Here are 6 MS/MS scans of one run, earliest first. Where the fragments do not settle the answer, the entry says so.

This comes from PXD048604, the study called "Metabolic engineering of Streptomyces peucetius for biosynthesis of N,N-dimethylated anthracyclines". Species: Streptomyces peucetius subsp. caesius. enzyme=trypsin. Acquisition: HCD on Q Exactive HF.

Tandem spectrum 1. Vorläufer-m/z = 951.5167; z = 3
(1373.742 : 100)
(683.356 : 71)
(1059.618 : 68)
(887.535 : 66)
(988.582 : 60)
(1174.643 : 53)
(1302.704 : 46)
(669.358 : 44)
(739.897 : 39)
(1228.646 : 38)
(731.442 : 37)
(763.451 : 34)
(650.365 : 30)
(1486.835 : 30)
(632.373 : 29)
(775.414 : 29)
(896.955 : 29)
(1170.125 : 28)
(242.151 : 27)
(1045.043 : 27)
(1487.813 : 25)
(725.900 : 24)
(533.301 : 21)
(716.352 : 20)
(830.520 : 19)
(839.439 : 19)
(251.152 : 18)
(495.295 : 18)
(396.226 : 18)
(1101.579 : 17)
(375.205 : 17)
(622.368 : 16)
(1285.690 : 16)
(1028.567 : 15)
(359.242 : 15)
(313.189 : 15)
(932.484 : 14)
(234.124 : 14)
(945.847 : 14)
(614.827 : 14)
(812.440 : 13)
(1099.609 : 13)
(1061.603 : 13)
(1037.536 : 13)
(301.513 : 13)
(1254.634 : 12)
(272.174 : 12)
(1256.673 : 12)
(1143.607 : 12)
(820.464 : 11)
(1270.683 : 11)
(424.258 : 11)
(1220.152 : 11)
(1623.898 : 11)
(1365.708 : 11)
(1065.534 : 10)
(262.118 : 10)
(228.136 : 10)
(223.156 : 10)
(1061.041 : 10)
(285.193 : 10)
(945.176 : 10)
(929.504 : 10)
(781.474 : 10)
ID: ALGATVHIGHAAEHLAQDATGVVVSSAIR selected as M+1 - 0.99
Share of listed intensity explained: 78%
Backbone bonds with an ion: 21 of 28
Stretches of unproven order: A1-G3, T5-V6, H10-A11, A27-R29
Assigned peaks:
(1373.742 : 100) "y14"
(683.356 : 71) "b14^2"
(1059.618 : 68) "y11"
(887.535 : 66) "y9"
(988.582 : 60) "y10"
(1174.643 : 53) "y12"
(1302.704 : 46) "y13"
(669.358 : 44) "?"
(739.897 : 39) "b15^2"
(1228.646 : 38) "b13"
(731.442 : 37) "y7"
(763.451 : 34) "b8"
(650.365 : 30) "b7"
(1486.835 : 30) "y15"
(632.373 : 29) "y6"
(775.414 : 29) "b16^2"
(896.955 : 29) "b18^2"
(1170.125 : 28) "y23^2"
(242.151 : 27) "b3"
(1045.043 : 27) "y21^2"
(1487.813 : 25) "?"
(725.900 : 24) "?"
(533.301 : 21) "y5"
(716.352 : 20) "?"
(830.520 : 19) "y8"
(839.439 : 19) "b17^2"
(251.152 : 18) "int HI"
(495.295 : 18) "b6-18"
(396.226 : 18) "b5-18"
(1101.579 : 17) "y22^2"
(375.205 : 17) "?"
(622.368 : 16) "a7"
(1285.690 : 16) "y13-17"
(1028.567 : 15) "b11"
(359.242 : 15) "y3"
(313.189 : 15) "b4"
(932.484 : 14) "b19^2"
(234.124 : 14) "?"
(945.847 : 14) "?"
(614.827 : 14) "b13^2"
(812.440 : 13) "y16^2"
(1099.609 : 13) "b12"
(1061.603 : 13) "?"
(1037.536 : 13) "?"
(301.513 : 13) "?"
(1254.634 : 12) "?"
(272.174 : 12) "?"
(1256.673 : 12) "?"
(1143.607 : 12) "?"
(820.464 : 11) "b9"
(1270.683 : 11) "?"
(424.258 : 11) "?"
(1220.152 : 11) "?"
(1623.898 : 11) "y16"
(1365.708 : 11) "b14"
(1065.534 : 10) "?"
(262.118 : 10) "?"
(228.136 : 10) "?"
(223.156 : 10) "int HI-28"
(1061.041 : 10) "b22^2"
(285.193 : 10) "a4"
(945.176 : 10) "p-18^3"
(929.504 : 10) "?"
(781.474 : 10) "?"

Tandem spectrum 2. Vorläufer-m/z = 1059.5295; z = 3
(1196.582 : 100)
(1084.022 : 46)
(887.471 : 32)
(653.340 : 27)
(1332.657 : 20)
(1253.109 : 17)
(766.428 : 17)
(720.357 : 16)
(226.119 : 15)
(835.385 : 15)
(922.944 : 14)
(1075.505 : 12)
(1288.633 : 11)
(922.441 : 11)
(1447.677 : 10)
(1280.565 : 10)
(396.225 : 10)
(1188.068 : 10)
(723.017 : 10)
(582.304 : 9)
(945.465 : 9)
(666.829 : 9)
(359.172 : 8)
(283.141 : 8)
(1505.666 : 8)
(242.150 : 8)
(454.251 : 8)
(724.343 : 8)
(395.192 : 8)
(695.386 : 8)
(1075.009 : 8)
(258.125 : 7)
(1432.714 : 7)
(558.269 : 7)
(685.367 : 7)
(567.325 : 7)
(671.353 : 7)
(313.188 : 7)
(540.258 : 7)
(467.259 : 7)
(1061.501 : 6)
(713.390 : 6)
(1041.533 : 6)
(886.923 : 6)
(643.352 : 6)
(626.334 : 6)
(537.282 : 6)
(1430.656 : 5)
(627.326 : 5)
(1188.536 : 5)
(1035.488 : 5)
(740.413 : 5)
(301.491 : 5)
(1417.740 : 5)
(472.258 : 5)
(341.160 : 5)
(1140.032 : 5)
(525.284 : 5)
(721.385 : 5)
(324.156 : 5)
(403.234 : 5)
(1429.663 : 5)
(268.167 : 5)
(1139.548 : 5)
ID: LGAATWALPQPPEAPLDDAASTDARQEVER selected as M+1 - 0.90
Share of listed intensity explained: 70%
Backbone bonds with an ion: 13 of 29
Stretches of unproven order: L1-A3, T5-W6, P9-Q10, P12-E13, P15-D17, A19-D23, A24-E27, V28-R30
Assigned peaks:
(1196.582 : 100) "y22^2"
(1084.022 : 46) "y20^2"
(887.471 : 32) "y7"
(653.340 : 27) "b7-18"
(1332.657 : 20) "y12"
(1253.109 : 17) "y23^2"
(766.428 : 17) "b8-18"
(720.357 : 16) "?"
(226.119 : 15) "int PQ"
(835.385 : 15) "?"
(922.944 : 14) "y17^2+i"
(1075.505 : 12) "y20-17^2"
(1288.633 : 11) "y24^2"
(922.441 : 11) "y17^2"
(1447.677 : 10) "y13"
(1280.565 : 10) "?"
(396.225 : 10) "b5-18"
(1188.068 : 10) "y22-17^2"
(723.017 : 10) "?"
(582.304 : 9) "b6-18"
(945.465 : 9) "?"
(666.829 : 9) "y12^2"
(359.172 : 8) "int ATW"
(283.141 : 8) "?"
(1505.666 : 8) "?"
(242.150 : 8) "b3"
(454.251 : 8) "?"
(724.343 : 8) "y13^2"
(395.192 : 8) "int PPEA"
(695.386 : 8) "?"
(1075.009 : 8) "y20-18^2"
(258.125 : 7) "y4-17^2"
(1432.714 : 7) "?"
(558.269 : 7) "?"
(685.367 : 7) "?"
(567.325 : 7) "?"
(671.353 : 7) "b7"
(313.188 : 7) "b4"
(540.258 : 7) "?"
(467.259 : 7) "?"
(1061.501 : 6) "?"
(713.390 : 6) "?"
(1041.533 : 6) "?"
(886.923 : 6) "y16^2"
(643.352 : 6) "a7"
(626.334 : 6) "?"
(537.282 : 6) "?"
(1430.656 : 5) "y13-17"
(627.326 : 5) "?"
(1188.536 : 5) "?"
(1035.488 : 5) "y19^2"
(740.413 : 5) "?"
(301.491 : 5) "?"
(1417.740 : 5) "?"
(472.258 : 5) "int TWAL"
(341.160 : 5) "int ATW-18"
(1140.032 : 5) "?"
(525.284 : 5) "?"
(721.385 : 5) "?"
(324.156 : 5) "int PPE"
(403.234 : 5) "y3"
(1429.663 : 5) "y13-18"
(268.167 : 5) "?"
(1139.548 : 5) "y21-17^2"

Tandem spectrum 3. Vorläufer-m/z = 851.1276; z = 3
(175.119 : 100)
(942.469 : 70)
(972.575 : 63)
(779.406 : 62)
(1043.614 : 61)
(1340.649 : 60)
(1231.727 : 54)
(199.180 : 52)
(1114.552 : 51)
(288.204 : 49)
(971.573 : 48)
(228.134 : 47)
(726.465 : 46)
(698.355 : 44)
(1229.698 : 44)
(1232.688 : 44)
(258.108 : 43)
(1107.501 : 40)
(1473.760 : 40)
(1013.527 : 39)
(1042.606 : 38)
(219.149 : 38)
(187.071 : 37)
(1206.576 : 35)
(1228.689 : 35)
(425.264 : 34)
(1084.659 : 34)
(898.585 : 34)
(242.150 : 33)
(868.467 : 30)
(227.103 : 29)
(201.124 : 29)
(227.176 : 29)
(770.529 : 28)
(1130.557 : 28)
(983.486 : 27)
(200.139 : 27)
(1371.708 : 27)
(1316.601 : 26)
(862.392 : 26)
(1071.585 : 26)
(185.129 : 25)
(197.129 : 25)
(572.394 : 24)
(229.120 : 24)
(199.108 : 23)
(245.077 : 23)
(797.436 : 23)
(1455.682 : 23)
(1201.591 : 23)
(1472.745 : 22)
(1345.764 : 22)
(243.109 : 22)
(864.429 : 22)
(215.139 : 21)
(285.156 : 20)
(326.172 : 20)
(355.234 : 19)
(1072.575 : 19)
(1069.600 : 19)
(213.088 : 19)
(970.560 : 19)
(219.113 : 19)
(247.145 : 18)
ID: GAVHALDAEADGVIFADGAGVVVLKR selected as M+1 - 0.90
Share of listed intensity explained: 19%
Backbone bonds with an ion: 9 of 25
Stretches of unproven order: G1-V3, H4-E9, A10-G12, A16-D17, G18-A19, G20-K25
Assigned peaks:
(175.119 : 100) "y1"
(942.469 : 70) "?"
(972.575 : 63) "?"
(779.406 : 62) "?"
(1043.614 : 61) "?"
(1340.649 : 60) "?"
(1231.727 : 54) "y12"
(199.180 : 52) "?"
(1114.552 : 51) "?"
(288.204 : 49) "?"
(971.573 : 48) "?"
(228.134 : 47) "b3"
(726.465 : 46) "?"
(698.355 : 44) "?"
(1229.698 : 44) "?"
(1232.688 : 44) "?"
(258.108 : 43) "?"
(1107.501 : 40) "b12"
(1473.760 : 40) "?"
(1013.527 : 39) "?"
(1042.606 : 38) "?"
(219.149 : 38) "?"
(187.071 : 37) "?"
(1206.576 : 35) "b13"
(1228.689 : 35) "?"
(425.264 : 34) "?"
(1084.659 : 34) "y11"
(898.585 : 34) "y9"
(242.150 : 33) "?"
(868.467 : 30) "?"
(227.103 : 29) "?"
(201.124 : 29) "?"
(227.176 : 29) "?"
(770.529 : 28) "y7"
(1130.557 : 28) "?"
(983.486 : 27) "?"
(200.139 : 27) "a3"
(1371.708 : 27) "?"
(1316.601 : 26) "?"
(862.392 : 26) "?"
(1071.585 : 26) "?"
(185.129 : 25) "?"
(197.129 : 25) "?"
(572.394 : 24) "?"
(229.120 : 24) "?"
(199.108 : 23) "?"
(245.077 : 23) "?"
(797.436 : 23) "?"
(1455.682 : 23) "?"
(1201.591 : 23) "?"
(1472.745 : 22) "?"
(1345.764 : 22) "?"
(243.109 : 22) "?"
(864.429 : 22) "b9"
(215.139 : 21) "?"
(285.156 : 20) "?"
(326.172 : 20) "?"
(355.234 : 19) "?"
(1072.575 : 19) "?"
(1069.600 : 19) "?"
(213.088 : 19) "?"
(970.560 : 19) "?"
(219.113 : 19) "?"
(247.145 : 18) "?"

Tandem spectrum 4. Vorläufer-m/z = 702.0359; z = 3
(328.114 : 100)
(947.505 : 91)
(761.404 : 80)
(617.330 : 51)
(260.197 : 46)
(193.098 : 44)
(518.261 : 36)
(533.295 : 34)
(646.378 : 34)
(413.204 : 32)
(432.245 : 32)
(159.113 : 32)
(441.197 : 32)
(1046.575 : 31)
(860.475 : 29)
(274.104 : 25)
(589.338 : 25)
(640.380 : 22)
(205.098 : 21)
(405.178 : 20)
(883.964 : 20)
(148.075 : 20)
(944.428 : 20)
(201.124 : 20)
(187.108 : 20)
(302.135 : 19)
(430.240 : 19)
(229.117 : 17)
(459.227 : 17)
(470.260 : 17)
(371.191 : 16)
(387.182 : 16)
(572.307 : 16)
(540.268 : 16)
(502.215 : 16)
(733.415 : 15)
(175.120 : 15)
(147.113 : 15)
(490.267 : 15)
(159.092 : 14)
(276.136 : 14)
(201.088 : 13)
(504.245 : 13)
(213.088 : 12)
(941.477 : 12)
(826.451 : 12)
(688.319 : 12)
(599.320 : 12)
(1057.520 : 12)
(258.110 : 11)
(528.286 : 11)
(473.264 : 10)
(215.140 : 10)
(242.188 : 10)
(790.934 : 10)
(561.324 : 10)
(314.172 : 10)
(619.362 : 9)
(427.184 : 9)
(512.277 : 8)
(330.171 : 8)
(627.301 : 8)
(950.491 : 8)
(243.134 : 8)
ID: FGAELVPDDIVSVDLTGDIK selected as M+1 - 0.99
Share of listed intensity explained: 71%
Backbone bonds with an ion: 15 of 19
Stretches of unproven order: F1-G2, P7-D9, G17-D18
Assigned peaks:
(328.114 : 100) "int PDD"
(947.505 : 91) "y9"
(761.404 : 80) "y7"
(617.330 : 51) "b6"
(260.197 : 46) "y2"
(193.098 : 44) "?"
(518.261 : 36) "b5"
(533.295 : 34) "y5"
(646.378 : 34) "y6"
(413.204 : 32) "?"
(432.245 : 32) "y4"
(159.113 : 32) "int VS-28"
(441.197 : 32) "int PDDI"
(1046.575 : 31) "y10"
(860.475 : 29) "y8"
(274.104 : 25) "int TGD"
(589.338 : 25) "a6"
(640.380 : 22) "?"
(205.098 : 21) "b2"
(405.178 : 20) "b4"
(883.964 : 20) "?"
(148.075 : 20) "?"
(944.428 : 20) "b9"
(201.124 : 20) "int DI-28"
(187.108 : 20) "int VS"
(302.135 : 19) "int SVD"
(430.240 : 19) "?"
(229.117 : 17) "int DI"
(459.227 : 17) "?"
(470.260 : 17) "?"
(371.191 : 16) "int GAEL"
(387.182 : 16) "?"
(572.307 : 16) "?"
(540.268 : 16) "int PDDIV"
(502.215 : 16) "?"
(733.415 : 15) "?"
(175.120 : 15) "?"
(147.113 : 15) "y1"
(490.267 : 15) "a5"
(159.092 : 14) "?"
(276.136 : 14) "b3"
(201.088 : 13) "int AE"
(504.245 : 13) "?"
(213.088 : 12) "int PD"
(941.477 : 12) "?"
(826.451 : 12) "?"
(688.319 : 12) "?"
(599.320 : 12) "b6-18"
(1057.520 : 12) "b10"
(258.110 : 11) "int GAE"
(528.286 : 11) "?"
(473.264 : 10) "?"
(215.140 : 10) "int LT"
(242.188 : 10) "y2-18"
(790.934 : 10) "?"
(561.324 : 10) "?"
(314.172 : 10) "int AEL"
(619.362 : 9) "?"
(427.184 : 9) "int VPDD"
(512.277 : 8) "?"
(330.171 : 8) "?"
(627.301 : 8) "int PDDIVS"
(950.491 : 8) "?"
(243.134 : 8) "int EL"

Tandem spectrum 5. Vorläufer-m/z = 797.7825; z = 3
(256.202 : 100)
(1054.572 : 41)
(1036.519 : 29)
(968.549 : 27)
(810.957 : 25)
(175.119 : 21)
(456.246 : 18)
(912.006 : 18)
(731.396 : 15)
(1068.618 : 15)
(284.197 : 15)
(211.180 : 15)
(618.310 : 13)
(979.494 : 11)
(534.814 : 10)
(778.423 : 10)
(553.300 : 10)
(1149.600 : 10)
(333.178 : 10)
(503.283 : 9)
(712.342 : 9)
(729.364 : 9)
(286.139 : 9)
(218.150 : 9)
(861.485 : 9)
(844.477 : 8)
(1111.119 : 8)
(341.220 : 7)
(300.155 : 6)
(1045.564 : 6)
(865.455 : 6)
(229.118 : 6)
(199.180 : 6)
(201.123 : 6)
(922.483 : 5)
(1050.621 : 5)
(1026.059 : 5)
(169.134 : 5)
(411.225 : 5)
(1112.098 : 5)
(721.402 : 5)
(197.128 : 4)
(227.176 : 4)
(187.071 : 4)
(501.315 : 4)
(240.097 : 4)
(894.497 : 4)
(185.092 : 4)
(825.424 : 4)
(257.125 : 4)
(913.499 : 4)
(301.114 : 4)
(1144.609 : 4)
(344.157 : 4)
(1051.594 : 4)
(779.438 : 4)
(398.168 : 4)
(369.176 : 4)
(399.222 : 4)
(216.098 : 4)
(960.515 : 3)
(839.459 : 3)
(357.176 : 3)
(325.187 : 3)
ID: (+57.02)-LIGDLTTPVGALDLLLPGERDR - 0.80; alternatively something else - 0.20
Assigned peaks:
(256.202 : 100) "a2"
(1054.572 : 41) "y20^2"
(1036.519 : 29) "?"
(968.549 : 27) "y18^2"
(810.957 : 25) "y15^2"
(175.119 : 21) "y1"
(456.246 : 18) "b4"
(912.006 : 18) "y17^2"
(731.396 : 15) "?"
(1068.618 : 15) "y9"
(284.197 : 15) "b2"
(211.180 : 15) "?"
(618.310 : 13) "?"
(979.494 : 11) "?"
(534.814 : 10) "y9^2"
(778.423 : 10) "?"
(553.300 : 10) "int PVGALD"
(1149.600 : 10) "?"
(333.178 : 10) "?"
(503.283 : 9) "?"
(712.342 : 9) "y6-17"
(729.364 : 9) "y6"
(286.139 : 9) "int IGD"
(218.150 : 9) "?"
(861.485 : 9) "y16^2"
(844.477 : 8) "?"
(1111.119 : 8) "y21^2"
(341.220 : 7) "b3"
(300.155 : 6) "int TTP"
(1045.564 : 6) "y20-18^2"
(865.455 : 6) "?"
(229.118 : 6) "int DL"
(199.180 : 6) "int LL-28"
(201.123 : 6) "int DL-28"
(922.483 : 5) "?"
(1050.621 : 5) "?"
(1026.059 : 5) "y19^2"
(169.134 : 5) "int PV-28"
(411.225 : 5) "?"
(1112.098 : 5) "?"
(721.402 : 5) "?"
(197.128 : 4) "int PV"
(227.176 : 4) "int LL"
(187.071 : 4) "int GE"
(501.315 : 4) "?"
(240.097 : 4) "?"
(894.497 : 4) "?"
(185.092 : 4) "?"
(825.424 : 4) "y7-17"
(257.125 : 4) "?"
(913.499 : 4) "?"
(301.114 : 4) "?"
(1144.609 : 4) "?"
(344.157 : 4) "?"
(1051.594 : 4) "b20^2"
(779.438 : 4) "?"
(398.168 : 4) "?"
(369.176 : 4) "?"
(399.222 : 4) "int IGDL"
(216.098 : 4) "?"
(960.515 : 3) "?"
(839.459 : 3) "?"
(357.176 : 3) "int GALD"
(325.187 : 3) "int PVGA"

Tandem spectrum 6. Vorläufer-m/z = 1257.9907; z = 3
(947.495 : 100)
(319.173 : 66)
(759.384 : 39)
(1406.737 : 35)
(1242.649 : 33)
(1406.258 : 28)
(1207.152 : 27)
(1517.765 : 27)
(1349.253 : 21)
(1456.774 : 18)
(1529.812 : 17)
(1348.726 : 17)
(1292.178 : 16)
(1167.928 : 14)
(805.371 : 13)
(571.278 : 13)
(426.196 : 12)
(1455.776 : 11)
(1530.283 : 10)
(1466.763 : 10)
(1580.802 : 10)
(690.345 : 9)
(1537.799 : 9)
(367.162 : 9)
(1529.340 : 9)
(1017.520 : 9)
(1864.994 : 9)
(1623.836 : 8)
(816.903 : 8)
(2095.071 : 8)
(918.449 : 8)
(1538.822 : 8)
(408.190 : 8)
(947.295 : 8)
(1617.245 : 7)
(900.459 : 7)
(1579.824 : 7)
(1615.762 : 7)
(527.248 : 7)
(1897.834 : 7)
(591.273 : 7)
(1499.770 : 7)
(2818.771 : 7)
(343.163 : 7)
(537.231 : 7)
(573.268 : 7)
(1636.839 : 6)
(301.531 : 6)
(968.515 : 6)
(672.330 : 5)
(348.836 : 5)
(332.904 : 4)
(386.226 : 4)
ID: AAEPGTSTFVDLVAPVVTAVTLN(+0.98)GERLDPAVVFDGSR - 0.90
Mass error: +3.6 ppm
Share of listed intensity explained: 60%
Backbone bonds with an ion: 14 of 36
Stretches of unproven order: A1-G5, P15-L22, G24-D28, P29-D34, G35-R37
Assigned peaks:
(947.495 : 100) "y9"
(319.173 : 66) "y3"
(759.384 : 39) "y14^2"
(1406.737 : 35) "?"
(1242.649 : 33) "y24^2"
(1406.258 : 28) "y27^2"
(1207.152 : 27) "y23^2"
(1517.765 : 27) "y14"
(1349.253 : 21) "?"
(1456.774 : 18) "?"
(1529.812 : 17) "?"
(1348.726 : 17) "y26^2"
(1292.178 : 16) "y25^2"
(1167.928 : 14) "?"
(805.371 : 13) "?"
(571.278 : 13) "?"
(426.196 : 12) "b5"
(1455.776 : 11) "y28^2"
(1530.283 : 10) "?"
(1466.763 : 10) "?"
(1580.802 : 10) "?"
(690.345 : 9) "?"
(1537.799 : 9) "b16-18"
(367.162 : 9) "?"
(1529.340 : 9) "y29^2"
(1017.520 : 9) "?"
(1864.994 : 9) "?"
(1623.836 : 8) "?"
(816.903 : 8) "y15^2"
(2095.071 : 8) "?"
(918.449 : 8) "?"
(1538.822 : 8) "?"
(408.190 : 8) "b5-18"
(947.295 : 8) "?"
(1617.245 : 7) "?"
(900.459 : 7) "?"
(1579.824 : 7) "y30^2"
(1615.762 : 7) "y15-17"
(527.248 : 7) "b6"
(1897.834 : 7) "?"
(591.273 : 7) "int PGTSTF"
(1499.770 : 7) "y14-18"
(2818.771 : 7) "?"
(343.163 : 7) "int PGTS"
(537.231 : 7) "?"
(573.268 : 7) "?"
(1636.839 : 6) "b17-18"
(301.531 : 6) "?"
(968.515 : 6) "?"
(672.330 : 5) "?"
(348.836 : 5) "?"
(332.904 : 4) "?"
(386.226 : 4) "?"